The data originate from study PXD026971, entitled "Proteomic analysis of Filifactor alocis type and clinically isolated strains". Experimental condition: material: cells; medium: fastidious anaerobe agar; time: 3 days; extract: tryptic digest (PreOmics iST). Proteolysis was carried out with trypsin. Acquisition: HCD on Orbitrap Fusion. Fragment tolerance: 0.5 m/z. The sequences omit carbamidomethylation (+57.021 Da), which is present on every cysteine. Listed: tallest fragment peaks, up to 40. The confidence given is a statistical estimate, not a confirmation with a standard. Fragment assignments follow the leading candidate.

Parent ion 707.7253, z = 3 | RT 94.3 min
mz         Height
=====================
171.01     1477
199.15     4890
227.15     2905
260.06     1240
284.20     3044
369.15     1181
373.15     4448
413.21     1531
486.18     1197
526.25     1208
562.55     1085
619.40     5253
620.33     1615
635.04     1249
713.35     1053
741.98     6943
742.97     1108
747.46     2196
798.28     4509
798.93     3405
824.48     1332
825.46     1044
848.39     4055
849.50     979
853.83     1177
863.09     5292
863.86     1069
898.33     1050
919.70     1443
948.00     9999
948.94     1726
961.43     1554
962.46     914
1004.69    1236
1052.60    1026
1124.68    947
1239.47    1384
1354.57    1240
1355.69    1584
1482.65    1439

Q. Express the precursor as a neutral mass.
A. 2120.154 Da = 3 × (m/z − 1.00728).

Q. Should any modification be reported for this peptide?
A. None to report.

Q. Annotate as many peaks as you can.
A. {"y5": 619.40, "y6": 747.46, "y7": 848.39, "y8": 961.43, "y9": 1124.68, "y9++": 562.55, "y10": 1239.47, "y11": 1354.57, "y12++": 713.35, "y13": 1482.65, "y13++": 741.98, "y14++": 798.28, "y15++": 863.09, "y16++": 919.70, "y17++": 948.00, "y18++": 1004.69, "b2": 227.15, "b3": 284.20, "b5": 526.25, "y15-H2O++": 853.83, "a2": 199.15, "a4": 369.15, "y7 isotope": 849.50, "y8 isotope": 962.46}

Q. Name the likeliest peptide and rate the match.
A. ILGLELGADDYITKPFSLR
How sure: confident, 99%

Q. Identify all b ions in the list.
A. b2, b3 and b5.

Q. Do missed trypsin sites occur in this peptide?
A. No missed cleavages.

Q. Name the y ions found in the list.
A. y5, y6, y7, y8, y9, y10, y11, y12, y13, y14, y15, y16, y17 and y18.

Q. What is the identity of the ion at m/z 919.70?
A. That peak, m/z 919.70, is y16++: the last 16 residues (LELGADDYITKPFSLR), charge 2+.